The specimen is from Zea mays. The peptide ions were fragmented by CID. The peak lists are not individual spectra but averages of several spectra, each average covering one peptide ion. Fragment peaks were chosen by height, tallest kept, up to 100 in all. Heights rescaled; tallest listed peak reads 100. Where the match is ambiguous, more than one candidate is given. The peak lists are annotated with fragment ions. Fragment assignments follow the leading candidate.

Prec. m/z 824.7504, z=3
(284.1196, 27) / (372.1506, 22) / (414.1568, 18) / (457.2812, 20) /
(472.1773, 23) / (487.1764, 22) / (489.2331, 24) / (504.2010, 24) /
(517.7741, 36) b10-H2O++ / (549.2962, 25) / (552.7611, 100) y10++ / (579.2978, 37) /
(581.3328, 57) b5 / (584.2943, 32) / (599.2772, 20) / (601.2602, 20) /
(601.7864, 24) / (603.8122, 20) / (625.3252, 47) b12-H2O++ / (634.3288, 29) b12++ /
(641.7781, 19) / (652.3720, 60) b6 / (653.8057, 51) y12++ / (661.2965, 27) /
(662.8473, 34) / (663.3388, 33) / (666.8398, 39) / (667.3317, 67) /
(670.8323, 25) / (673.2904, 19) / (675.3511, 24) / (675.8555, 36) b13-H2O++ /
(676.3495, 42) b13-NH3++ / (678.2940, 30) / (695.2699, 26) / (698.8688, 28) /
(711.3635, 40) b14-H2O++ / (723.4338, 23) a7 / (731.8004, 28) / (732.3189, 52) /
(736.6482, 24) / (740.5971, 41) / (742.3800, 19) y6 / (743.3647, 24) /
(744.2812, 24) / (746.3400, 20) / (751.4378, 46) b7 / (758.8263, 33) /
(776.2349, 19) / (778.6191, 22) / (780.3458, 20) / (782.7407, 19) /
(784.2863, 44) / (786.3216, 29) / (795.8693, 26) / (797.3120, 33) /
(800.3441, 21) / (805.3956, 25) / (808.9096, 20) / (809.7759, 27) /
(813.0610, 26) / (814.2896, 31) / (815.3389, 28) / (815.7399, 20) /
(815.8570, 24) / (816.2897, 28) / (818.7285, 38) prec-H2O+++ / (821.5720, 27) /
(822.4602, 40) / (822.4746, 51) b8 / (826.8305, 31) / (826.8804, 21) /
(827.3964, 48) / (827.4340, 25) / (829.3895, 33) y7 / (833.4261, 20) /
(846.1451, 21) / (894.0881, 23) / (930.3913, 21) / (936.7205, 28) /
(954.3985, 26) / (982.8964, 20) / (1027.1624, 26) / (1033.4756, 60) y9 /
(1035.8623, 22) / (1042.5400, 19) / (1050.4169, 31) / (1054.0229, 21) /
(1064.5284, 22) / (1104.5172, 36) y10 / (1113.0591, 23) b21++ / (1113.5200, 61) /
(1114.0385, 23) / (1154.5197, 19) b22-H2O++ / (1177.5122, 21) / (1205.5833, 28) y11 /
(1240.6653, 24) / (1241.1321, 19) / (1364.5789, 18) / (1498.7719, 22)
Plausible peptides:
  RPDVIAVATENTTAGFSEHLDTK (prob. 0.99)
Modifications: none
Formula: C106H170N30O38
Calculated monoisotopic mass: 2471.2292 Da
Intensity explained: 29%
Bonds covered: 11 of 22